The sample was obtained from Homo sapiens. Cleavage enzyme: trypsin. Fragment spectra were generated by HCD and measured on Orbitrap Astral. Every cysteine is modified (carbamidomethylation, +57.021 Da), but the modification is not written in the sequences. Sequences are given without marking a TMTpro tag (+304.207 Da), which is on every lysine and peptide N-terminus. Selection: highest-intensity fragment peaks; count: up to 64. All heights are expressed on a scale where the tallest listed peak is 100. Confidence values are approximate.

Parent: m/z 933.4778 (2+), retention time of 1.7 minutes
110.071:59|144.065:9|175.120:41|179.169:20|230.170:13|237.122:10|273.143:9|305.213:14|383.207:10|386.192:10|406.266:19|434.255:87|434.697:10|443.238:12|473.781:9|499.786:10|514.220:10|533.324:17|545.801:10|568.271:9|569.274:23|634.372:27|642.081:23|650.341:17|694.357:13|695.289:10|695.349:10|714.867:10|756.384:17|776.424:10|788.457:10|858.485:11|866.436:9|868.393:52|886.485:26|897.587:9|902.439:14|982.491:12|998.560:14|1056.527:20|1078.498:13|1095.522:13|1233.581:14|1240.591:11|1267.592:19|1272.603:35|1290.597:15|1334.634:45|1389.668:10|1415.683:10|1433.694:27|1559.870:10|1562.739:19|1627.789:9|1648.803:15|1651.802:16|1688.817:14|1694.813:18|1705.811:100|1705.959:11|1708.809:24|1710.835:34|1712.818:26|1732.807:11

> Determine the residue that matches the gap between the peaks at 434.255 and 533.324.
The gap amounts to 99.069; the matching residue is valine (V) at residue mass 99.068.

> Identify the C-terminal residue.
It is arginine (R).

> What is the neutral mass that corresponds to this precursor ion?
It comes to 1864.941 Da, via (m/z − 1.00728) × 2.

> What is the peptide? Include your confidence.
EVTHNIHYETYR
Confidence: 0.99

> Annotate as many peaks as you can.
110.071 H immonium, 175.120 y(1), 305.213 intact tag, 406.266 a(1), 434.255 b(1), 434.697 y(6) 2+, 499.786 b(6) 2+, 533.324 b(2), 568.271 y(4), 634.372 b(3), 756.384 b(10)-NH3 2+, 868.393 y(6), 998.560 b(6), 1078.498 y(8)-NH3, 1095.522 y(8), 1415.683 y(11)-NH3

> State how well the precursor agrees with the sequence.
m/z (calc) = 933.4769; error = +1.0 ppm.

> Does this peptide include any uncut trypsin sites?
Zero.

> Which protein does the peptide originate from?
Neuronal-specific septin-3 (SEPTIN3, Q9UH03), residues 314 to 325.